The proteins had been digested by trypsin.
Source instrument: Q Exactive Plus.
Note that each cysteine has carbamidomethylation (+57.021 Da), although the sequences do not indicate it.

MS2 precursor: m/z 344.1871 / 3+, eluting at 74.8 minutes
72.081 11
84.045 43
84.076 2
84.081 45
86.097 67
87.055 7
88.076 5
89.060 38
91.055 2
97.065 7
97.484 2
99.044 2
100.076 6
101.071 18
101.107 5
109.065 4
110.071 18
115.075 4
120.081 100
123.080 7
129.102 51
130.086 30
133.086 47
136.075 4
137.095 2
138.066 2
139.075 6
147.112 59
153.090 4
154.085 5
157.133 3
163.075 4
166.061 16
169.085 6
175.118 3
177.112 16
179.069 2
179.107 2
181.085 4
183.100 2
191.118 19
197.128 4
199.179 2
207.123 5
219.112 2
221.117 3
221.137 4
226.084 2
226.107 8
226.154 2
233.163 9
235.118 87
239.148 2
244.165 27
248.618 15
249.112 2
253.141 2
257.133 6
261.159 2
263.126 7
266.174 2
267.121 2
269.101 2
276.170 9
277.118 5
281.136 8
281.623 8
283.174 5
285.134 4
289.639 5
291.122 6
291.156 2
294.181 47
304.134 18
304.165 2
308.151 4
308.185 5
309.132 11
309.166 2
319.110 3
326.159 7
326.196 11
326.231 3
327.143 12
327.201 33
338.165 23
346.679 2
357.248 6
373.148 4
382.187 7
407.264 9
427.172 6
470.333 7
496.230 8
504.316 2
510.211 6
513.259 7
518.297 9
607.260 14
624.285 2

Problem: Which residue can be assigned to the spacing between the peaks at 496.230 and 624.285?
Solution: The residue mass of glutamine (Q) is 128.059, which matches the gap of 128.055.

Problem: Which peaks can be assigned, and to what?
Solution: 147.112: y1 +K, 294.181: y2 +F, 407.264: y3 +L, 235.118: b2 +PH, 382.187: b3 +F, 496.230: b4 +N, 248.618: b4 2+, 624.285: b5 +Q, 129.102: y1-H2O, 130.086: y1-NH3, 276.170: y2-H2O, 518.297: y4-NH3, 607.260: b5-NH3, 304.134: b5-NH3 2+, 207.123: a2, 233.163: internal-LF-CO, 261.159: internal-LF, 285.134: internal-HF, 84.045: immonium Q-NH3, 84.081: immonium K-NH3, 86.097: immonium L/I, 87.055: immonium N, 101.071: immonium Q, 101.107: immonium K, 110.071: immonium H, 120.081: immonium F

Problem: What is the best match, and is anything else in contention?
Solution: PHFNQLFK
Certainty: 0.99
Other contenders: none in contention

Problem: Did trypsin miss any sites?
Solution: No missed cleavages.